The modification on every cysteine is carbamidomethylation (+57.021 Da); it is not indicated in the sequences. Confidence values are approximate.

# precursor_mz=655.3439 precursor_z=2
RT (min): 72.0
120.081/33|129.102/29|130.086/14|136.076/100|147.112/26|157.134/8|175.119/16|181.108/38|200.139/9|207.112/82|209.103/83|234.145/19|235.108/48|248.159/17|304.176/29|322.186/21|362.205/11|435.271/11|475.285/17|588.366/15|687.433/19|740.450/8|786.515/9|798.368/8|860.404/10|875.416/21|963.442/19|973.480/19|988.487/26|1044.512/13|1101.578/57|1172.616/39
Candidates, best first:
- AYECVVLLQSK (0.99)
Elemental formula: C58H96N14O18S
Precursor mass error: -1.2 ppm
Explained intensity: 45%
Bond coverage: 8 of 10
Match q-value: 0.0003
Protein match: Arginine--tRNA ligase, cytoplasmic (Rars1, P40329)
Residues: 290-300
Measured neutral mass: 1308.673 Da
Peaks accounted for:
129.102,y1-H2O
130.086,y1-NH3
136.076,imm Y
147.112,y1
207.112,a2
234.145,y2
235.108,b2
362.205,y3
475.285,y4
588.366,y5
687.433,y6
786.515,y7

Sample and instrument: Taxonomy: Rattus norvegicus. Sample details: material: neonatal cardiomyocyte and sympathetic neuron co-culture cells; treatment: co-culture with sympathetic stellate neurons. The digestion used trypsin. Spectra from Q Exactive.